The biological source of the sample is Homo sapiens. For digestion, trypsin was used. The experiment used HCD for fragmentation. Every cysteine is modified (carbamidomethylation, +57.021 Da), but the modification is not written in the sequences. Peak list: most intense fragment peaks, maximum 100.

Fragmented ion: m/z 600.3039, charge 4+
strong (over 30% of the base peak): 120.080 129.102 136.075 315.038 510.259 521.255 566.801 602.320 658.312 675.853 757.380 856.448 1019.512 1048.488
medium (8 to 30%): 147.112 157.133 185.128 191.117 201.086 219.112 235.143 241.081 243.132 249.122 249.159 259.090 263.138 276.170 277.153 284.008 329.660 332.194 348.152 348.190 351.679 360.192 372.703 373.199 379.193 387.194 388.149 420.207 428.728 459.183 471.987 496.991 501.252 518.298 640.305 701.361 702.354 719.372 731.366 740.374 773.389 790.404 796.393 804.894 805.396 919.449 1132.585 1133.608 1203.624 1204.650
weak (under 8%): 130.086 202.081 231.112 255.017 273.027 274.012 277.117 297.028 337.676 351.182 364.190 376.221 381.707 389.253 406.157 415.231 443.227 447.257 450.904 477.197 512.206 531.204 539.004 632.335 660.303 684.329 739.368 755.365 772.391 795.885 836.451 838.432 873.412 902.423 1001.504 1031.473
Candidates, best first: {"FKIENSAEEFALYVVHTSGEK": "secure"}
PTMs: none
Chemical formula: C109H164N26O35
Theoretical neutral mass: 2397.1852 Da
Mass error: +0.5 ppm
Intensity explained: 84%
Species: Homo sapiens
Neutral mass: 2397.186 Da
Residues the ladder does not order: F1-K2, S18-E20
Annotated peaks: Imm-F = 120.080 | y(7) = 757.380 | y(9) = 1019.512 | y(9)++ = 510.259 | y(6) = 658.312 | y(8) = 856.448 | y(10)++ = 566.801 | y(11)++ = 602.320 | y(12)++ = 675.853 | b(9) = 1048.488 | y(5) = 521.255 | y(1)-H2O = 129.102 | Imm-Y = 136.075 | b(6) = 719.372 | y(13)++ = 740.374 | b(8) = 919.449 | internal FA = 219.112 | b(7) = 790.404 | y(14)++ isotope = 805.396 | y(8)++ = 428.728 | y(10) = 1132.585 | internal EE = 259.090 | internal EEF-H2O = 388.149 | b(6)-H2O = 701.361 | internal LY = 277.153 | b(2) = 276.170 | y(14)++ = 804.894 | internal FA-CO = 191.117 | y(11) = 1203.624 | internal LY-CO = 249.159 | y(7)++ = 379.193 | internal AL-CO = 157.133 | internal ALY = 348.190 | internal FAL = 332.194 | y(4) = 420.207 | internal YV-CO = 235.143 | internal EE-H2O = 241.081 | internal EF-CO = 249.122 | y(6)-H2O = 640.305 | b(7)-NH3++ = 387.194 | y(13)-H2O++ = 731.366 | internal AL = 185.128 | b(4) = 518.298 | internal EFA = 348.152 | b(6)++ = 360.192 | y(1) = 147.112 | internal AE = 201.086 | y(6)++ = 329.660 | internal YV = 263.138 | y(14)-H2O++ isotope = 796.393 | b(6)-NH3++ = 351.679 | y(9)-H2O++ = 501.252 | internal IE = 243.132 | y(9)-H2O = 1001.504 | internal EEF = 406.157 | internal LYV = 376.221 | internal EF = 277.117 | y(14)-H2O++ = 795.885 | b(8)-NH3 = 902.423 | y(7)-H2O = 739.368 | y(1)-NH3 = 130.086 | b(6)-H2O++ = 351.182 | internal AEEF = 477.197 | y(8)-H2O = 838.432 | b(7)-H2O = 772.391 | y(12)+++ = 450.904 | b(5) = 632.335 | internal NS = 202.081 | internal ALYV = 447.257 | b(3) = 389.253